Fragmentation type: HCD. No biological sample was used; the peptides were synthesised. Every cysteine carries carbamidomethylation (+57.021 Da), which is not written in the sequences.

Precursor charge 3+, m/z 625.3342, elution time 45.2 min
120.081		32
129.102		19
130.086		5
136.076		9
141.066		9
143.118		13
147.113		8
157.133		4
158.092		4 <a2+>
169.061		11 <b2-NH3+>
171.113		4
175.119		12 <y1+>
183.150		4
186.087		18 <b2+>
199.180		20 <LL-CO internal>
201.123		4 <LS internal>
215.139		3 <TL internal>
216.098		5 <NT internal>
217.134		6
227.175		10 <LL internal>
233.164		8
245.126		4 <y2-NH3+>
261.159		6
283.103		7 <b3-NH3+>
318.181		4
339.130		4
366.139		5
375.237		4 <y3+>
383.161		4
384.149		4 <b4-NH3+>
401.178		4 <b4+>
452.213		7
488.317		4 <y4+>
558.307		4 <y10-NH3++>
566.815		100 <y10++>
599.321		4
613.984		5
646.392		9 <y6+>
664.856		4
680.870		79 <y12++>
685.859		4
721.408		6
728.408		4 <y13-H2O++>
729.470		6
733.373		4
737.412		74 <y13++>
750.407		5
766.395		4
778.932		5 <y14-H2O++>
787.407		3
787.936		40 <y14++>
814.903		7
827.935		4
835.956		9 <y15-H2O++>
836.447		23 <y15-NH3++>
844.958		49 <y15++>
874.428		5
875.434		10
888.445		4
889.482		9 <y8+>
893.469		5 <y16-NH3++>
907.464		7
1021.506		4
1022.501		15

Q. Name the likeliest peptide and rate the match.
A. ANNTLLDSRGWGTLLSR
Match probability: 99%

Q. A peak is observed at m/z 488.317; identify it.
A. The peak at m/z 488.317 comes from y4+, that is, the last 4 residues (LLSR), charge 1+.

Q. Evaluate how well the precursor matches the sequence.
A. Error +0.1 ppm vs. calculated m/z 625.3341.